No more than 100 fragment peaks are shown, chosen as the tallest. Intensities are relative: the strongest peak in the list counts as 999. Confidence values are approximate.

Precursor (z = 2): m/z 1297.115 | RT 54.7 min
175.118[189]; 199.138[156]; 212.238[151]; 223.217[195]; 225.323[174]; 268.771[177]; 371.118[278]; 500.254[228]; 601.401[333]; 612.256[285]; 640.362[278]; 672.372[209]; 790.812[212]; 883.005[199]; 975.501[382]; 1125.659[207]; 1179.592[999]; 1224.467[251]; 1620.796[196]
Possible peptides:
1. [Gln->pyro-Glu]-QLTNGDFDVNDLVGFSGDDIIVTR [0.90]
Mods: cyclisation to pyroglutamate on the N-terminus | Chemical formula: C113H173N29O41 | Calculated monoisotopic mass: 2592.2344 Da | Intensity explained: 47% | Source protein: Peptidase S9, prolyl oligopeptidase active site domain protein (Fjoh_0636, A5FM97) | Taxon: Flavobacterium johnsoniae | Precursor neutral mass: 2592.215 Da | Residues whose order the peaks leave open: Q1-D6, F7-V9, N10-V13, G14-F15, S16-D19, I20-T23
Marked peaks:
mz,ion
1179.592,y11+
975.501,y9+
601.401,y5+
612.256,b6+
1620.796,y15+
175.118,y1+

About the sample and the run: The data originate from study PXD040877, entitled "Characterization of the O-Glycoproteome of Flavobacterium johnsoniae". Taxonomy: Flavobacterium johnsoniae UW101. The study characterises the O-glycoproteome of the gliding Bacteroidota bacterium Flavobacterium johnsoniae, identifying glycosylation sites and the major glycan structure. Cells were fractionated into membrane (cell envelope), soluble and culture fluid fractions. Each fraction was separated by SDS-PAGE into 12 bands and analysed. Sample conditions: strain: UW101; material: soluble fraction; extract: SDS-PAGE gel bands, trypsin digest. Protease: trypsin. Acquired on Orbitrap Fusion Lumos.